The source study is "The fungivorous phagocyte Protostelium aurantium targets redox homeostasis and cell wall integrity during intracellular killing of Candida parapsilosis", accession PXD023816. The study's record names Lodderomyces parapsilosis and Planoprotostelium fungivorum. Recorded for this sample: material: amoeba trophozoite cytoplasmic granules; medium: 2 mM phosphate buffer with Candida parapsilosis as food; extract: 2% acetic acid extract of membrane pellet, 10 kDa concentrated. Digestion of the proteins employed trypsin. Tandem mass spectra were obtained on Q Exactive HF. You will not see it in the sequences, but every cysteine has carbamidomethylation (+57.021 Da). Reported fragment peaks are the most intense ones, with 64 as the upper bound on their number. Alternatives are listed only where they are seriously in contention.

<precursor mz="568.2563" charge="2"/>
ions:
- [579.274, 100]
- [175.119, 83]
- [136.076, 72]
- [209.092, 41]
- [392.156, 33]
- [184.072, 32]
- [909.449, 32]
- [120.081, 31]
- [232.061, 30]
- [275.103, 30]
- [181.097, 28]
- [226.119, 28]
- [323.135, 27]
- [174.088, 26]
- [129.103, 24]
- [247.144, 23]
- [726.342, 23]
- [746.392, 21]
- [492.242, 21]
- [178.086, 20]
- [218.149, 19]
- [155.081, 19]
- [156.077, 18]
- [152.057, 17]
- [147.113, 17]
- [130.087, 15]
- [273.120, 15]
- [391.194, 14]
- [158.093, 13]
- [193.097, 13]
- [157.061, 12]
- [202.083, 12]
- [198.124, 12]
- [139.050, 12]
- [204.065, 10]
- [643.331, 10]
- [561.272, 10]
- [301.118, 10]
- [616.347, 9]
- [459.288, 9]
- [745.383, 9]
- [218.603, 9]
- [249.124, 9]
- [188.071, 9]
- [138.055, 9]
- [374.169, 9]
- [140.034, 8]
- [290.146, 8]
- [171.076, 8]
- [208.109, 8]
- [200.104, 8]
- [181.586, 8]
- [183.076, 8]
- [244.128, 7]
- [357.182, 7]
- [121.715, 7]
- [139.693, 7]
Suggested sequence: [Gln->pyro-Glu]-QPNSFSTTDR (near certain)
Modified residues: cyclisation to pyroglutamate on the N-terminus
Formula: C47H70N14O19
Calculated monoisotopic mass: 1134.4942 Da
Precursor error: +3.4 ppm
Explained intensity: 46%
Backbone bonds with an ion: 8 of 9
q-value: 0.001
From protein: Glucose-methanol-choline oxidoreductase N-terminal domain-containing protein (PROFUN_10592, A0A2P6ND13)
Taxon: Planoprotostelium fungivorum
Fragment annotation:
mz,ion
120.08,imm. F
158.09,y1-NH3
174.09,int. NS-CO
175.12,y1
181.10,a2
184.07,int. NS-H2O
202.08,int. NS
209.09,b2
273.12,y2-NH3
290.15,y2
323.14,b3
374.17,y3-NH3
391.19,y3
392.16,b4-H2O
492.24,y4
579.27,y5
726.34,y6